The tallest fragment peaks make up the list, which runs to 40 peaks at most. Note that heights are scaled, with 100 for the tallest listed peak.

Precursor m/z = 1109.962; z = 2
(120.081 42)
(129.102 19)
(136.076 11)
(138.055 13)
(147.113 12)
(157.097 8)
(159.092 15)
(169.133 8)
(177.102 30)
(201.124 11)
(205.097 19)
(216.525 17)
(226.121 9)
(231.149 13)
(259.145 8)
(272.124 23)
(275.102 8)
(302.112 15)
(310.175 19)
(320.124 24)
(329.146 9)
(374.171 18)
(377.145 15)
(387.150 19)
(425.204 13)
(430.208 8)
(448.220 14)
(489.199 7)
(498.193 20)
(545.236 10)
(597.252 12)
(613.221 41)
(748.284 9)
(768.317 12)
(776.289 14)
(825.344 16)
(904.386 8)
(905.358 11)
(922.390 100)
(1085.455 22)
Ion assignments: immonium F = 120.081, y1-H2O = 129.102, immonium Y = 136.076, y1 = 147.113, GV internal = 157.097, immonium W = 159.092, a2 = 177.102, b2 = 205.097, DGV internal = 272.124, b3-H2O = 302.112, y2 = 310.175, b3 = 320.124, b4 = 377.145, DGVD internal = 387.150, y3 = 425.204, PGGNGD internal = 498.193, y5 = 597.252, y7 = 768.317, y8 = 825.344, y9-H2O = 904.386, y9-NH3 = 905.358, y9 = 922.390, y10 = 1085.455
Peptide call: GFDGVDIDWEYPGGNGDDYK (very strong)
Backbone bonds with an ion: 11 of 19
Cleavage: one end was not made by the enzyme
Residues the ladder does not order: G1-F2, V5-E10, G14-N15, G16-D17

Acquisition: Protein cleavage by trypsin. Spectra were acquired on Q Exactive HF.